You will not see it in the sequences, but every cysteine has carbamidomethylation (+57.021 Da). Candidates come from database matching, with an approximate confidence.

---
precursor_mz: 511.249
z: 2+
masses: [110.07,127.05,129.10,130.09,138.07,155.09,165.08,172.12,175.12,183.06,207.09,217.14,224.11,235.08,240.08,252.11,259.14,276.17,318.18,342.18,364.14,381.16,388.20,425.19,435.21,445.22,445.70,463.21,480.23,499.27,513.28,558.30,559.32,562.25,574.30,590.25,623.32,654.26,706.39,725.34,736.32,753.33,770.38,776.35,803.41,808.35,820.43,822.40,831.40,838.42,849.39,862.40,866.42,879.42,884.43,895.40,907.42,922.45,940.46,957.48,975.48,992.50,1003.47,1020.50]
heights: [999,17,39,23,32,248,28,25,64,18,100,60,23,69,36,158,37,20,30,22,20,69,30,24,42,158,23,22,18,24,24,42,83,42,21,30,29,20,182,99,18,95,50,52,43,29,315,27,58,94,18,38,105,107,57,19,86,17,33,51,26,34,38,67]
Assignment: HNFSIM(ox)TR (secure)
Elemental formula: C43H68N14O13S
Calculated mass: 1020.4811 Da
Intensity explained: 50%
Backbone bonds with an ion: 5 of 7
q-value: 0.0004
Source protein: Protein Mo25 (LOC118273722, A0A2H1W183)
Organism: Spodoptera frugiperda
Measured neutral mass: 1020.483 Da
Residues the ladder does not order: S4-M6
Identified fragments: 175.12 y1, 276.17 y2, 623.32 y5, 770.38 y6, 884.43 y7, 252.11 b2, 259.14 y2-17, 559.32 y5-64, 706.39 y6-64, 820.43 y7-64, 866.42 y7-18, 235.08 b2-17, 381.16 b3-18, 224.11 a2, 110.07 immonium H

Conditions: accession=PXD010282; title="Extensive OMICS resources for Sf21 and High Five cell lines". Organisms in this study: Spodoptera frugiperda and Trichoplusia ni. Protein digestion was performed with trypsin. The peak lists were processed by MaxQuant, which moves fragments of known charge to their 1+ m/z.